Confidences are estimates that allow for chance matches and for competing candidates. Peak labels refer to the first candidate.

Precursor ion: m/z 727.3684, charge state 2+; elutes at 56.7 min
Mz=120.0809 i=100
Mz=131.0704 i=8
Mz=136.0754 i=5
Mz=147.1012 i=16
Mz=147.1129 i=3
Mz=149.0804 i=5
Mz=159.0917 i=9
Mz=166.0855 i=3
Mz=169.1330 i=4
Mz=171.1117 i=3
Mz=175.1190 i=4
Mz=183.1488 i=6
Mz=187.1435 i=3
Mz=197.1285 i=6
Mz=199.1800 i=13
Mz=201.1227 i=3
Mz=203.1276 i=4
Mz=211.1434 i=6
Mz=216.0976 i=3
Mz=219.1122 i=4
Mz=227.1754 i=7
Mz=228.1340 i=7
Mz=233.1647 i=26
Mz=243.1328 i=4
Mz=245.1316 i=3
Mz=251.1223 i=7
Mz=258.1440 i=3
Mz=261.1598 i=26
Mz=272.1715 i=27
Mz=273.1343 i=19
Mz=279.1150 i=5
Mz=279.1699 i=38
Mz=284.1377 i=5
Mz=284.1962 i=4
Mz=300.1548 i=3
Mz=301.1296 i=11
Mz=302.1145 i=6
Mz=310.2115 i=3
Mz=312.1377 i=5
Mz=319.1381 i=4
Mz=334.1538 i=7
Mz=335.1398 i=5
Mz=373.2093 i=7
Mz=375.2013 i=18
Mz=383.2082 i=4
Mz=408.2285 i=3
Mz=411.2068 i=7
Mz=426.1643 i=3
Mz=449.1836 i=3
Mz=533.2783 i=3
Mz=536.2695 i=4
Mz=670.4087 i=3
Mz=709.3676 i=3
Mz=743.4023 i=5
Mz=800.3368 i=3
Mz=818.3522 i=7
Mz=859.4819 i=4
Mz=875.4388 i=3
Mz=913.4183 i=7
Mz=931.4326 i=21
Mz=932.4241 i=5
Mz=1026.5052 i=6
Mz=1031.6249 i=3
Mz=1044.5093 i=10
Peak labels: 279.17: y(2), 709.37: y(6), 227.18: b(2), 284.20: b(3), 931.43: b(10), 1044.51: b(11), 261.16: y(2)-H2O, 913.42: b(10)-H2O, 1026.51: b(11)-H2O, 199.18: a(2), 300.15: GEL internal, 120.08: imm. F
Sequence: IIGATDSSGELMFL 0.80
Measured neutral mass: 1452.722 Da

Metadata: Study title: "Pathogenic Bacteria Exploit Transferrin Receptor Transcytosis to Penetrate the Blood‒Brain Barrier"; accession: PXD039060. The sample was taken from Homo sapiens. Recorded for this sample: strain: HBMEC (human brain microvascular endothelial cells). Cleaved with trypsin. Instrument and fragmentation method: Q Exactive HF, HCD.